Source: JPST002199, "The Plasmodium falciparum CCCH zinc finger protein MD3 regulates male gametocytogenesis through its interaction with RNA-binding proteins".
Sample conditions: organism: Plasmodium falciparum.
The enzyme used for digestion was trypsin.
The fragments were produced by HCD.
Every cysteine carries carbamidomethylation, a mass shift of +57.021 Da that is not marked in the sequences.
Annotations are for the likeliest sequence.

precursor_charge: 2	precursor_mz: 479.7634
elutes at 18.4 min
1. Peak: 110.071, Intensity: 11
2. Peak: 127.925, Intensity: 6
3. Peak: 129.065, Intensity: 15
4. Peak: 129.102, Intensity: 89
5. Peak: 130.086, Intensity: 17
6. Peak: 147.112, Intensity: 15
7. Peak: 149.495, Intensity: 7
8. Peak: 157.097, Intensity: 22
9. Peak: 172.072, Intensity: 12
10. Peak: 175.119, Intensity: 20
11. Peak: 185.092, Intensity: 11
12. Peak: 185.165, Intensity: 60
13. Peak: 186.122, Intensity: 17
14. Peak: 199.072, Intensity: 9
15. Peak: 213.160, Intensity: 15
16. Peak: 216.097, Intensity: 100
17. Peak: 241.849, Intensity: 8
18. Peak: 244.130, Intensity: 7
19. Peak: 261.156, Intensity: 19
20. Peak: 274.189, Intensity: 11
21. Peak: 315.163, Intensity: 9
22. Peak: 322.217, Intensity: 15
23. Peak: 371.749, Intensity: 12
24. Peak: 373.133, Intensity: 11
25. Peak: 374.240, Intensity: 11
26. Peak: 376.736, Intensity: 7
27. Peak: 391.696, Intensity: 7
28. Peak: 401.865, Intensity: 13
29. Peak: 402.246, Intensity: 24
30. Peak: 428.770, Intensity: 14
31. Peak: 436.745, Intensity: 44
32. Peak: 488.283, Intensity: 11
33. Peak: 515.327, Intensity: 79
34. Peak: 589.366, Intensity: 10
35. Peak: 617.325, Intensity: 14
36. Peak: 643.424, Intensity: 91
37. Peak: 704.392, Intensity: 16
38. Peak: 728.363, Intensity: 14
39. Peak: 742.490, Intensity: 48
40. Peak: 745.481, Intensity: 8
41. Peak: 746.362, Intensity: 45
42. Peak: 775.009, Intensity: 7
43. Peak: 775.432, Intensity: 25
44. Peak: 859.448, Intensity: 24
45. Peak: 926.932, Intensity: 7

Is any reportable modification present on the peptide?
No modifications to list.

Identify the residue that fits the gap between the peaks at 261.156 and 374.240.
A gap of 113.084 fits leucine or isoleucine (L/I), residue mass 113.084.

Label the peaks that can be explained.
129.10 = y1-H2O, 130.09 = y1-NH3, 147.11 = y1, 185.17 = a2, 213.16 = b2, 244.13 = y2-NH3, 261.16 = y2, 373.13 = internal EEN, 374.24 = y3, 488.28 = y4, 617.33 = y5, 728.36 = y6-H2O, 746.36 = y6, 859.45 = y7

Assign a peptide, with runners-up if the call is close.
VLEENINK, probability 0.99

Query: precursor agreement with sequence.
The m/z should be 479.7638 in theory, so the error is -0.9 ppm.

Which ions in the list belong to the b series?
b2.

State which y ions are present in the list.
y1, y2, y3, y4, y5, y6 and y7.

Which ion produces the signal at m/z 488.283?
m/z 488.283, ion y4, the last 4 residues (NINK), charge 1+.